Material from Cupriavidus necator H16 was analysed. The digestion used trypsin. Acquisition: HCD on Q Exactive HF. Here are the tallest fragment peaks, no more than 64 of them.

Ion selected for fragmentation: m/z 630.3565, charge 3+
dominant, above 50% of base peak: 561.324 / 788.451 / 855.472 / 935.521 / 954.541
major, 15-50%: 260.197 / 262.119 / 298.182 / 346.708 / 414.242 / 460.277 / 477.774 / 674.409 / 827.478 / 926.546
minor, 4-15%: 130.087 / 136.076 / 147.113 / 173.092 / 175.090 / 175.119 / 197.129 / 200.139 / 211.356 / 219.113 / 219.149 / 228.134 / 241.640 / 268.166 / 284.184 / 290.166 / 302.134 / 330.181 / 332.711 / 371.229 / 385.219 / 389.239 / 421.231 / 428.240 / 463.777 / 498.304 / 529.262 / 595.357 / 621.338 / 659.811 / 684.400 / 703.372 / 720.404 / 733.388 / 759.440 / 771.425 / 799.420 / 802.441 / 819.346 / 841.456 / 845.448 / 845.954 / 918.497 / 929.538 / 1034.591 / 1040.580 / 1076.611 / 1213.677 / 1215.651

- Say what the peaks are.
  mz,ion
130.09,y1-NH3
136.08,imm. Y
147.11,y1
173.09,internal TA
200.14,internal NI-CO
228.13,internal NI
260.20,y2
262.12,internal FN
298.18,b5²⁺
302.13,internal TAE
346.71,b6²⁺
371.23,y3-H2O
385.22,b3
389.24,y3
428.24,b7²⁺
460.28,y4
477.77,b8²⁺
498.30,b4
561.32,y5
595.36,b5
674.41,y6
771.43,y7-NH3
788.45,y7
827.48,a7
855.47,b7
918.50,y8-NH3
926.55,a8
935.52,y8
954.54,b8
1034.59,y9
1215.65,b10

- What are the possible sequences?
  IDRLPPYVFNITAELK
Assignment confidence: 99%

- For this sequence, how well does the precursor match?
  The error is +1.0 ppm, given a calculated m/z of 630.3559.

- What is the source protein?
  Alanine transaminase (H16_B1186, Q0K1Z7), residues 13 to 28.